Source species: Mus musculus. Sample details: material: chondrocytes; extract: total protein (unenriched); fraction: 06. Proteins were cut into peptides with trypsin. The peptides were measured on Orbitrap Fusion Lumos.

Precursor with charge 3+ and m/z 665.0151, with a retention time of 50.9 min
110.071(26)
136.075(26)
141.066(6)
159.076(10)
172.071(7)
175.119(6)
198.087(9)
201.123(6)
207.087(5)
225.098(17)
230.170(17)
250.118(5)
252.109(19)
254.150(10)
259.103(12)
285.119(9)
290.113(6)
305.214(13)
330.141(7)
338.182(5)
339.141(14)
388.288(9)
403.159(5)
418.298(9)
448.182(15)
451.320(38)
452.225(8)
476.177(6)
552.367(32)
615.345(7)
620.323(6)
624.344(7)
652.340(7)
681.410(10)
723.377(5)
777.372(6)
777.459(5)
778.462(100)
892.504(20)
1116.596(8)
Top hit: ASGNYATVISHNPETK(+304.21) (almost certain, 99%)
Formula: C80[13C]7H138N22[15N]2O29
Monoisotopic mass: 1992.0237 Da
Matched intensity: 76%
Backbone bonds with an ion: 9 of 15
Residues whose order the peaks leave open: A1-S2, G3-N4, Y5-V8, S10-H11
Ions assigned: {"110.071": "imm H", "136.075": "imm Y", "141.066": "b2-H2O+", "159.076": "b2+", "172.071": "int GN", "198.087": "b3-H2O+", "201.123": "int TV", "207.087": "int SH-H2O", "225.098": "int SH", "252.109": "int HN", "259.103": "int SGN", "305.214": "whole tag", "330.141": "b4+", "338.182": "int ISH", "339.141": "int SHN", "451.320": "y1+", "452.225": "int ISHN", "476.177": "b5-NH3+", "552.367": "y2+", "615.345": "y8++", "681.410": "y3+", "778.462": "y4+", "892.504": "y5+", "1116.596": "y7+"}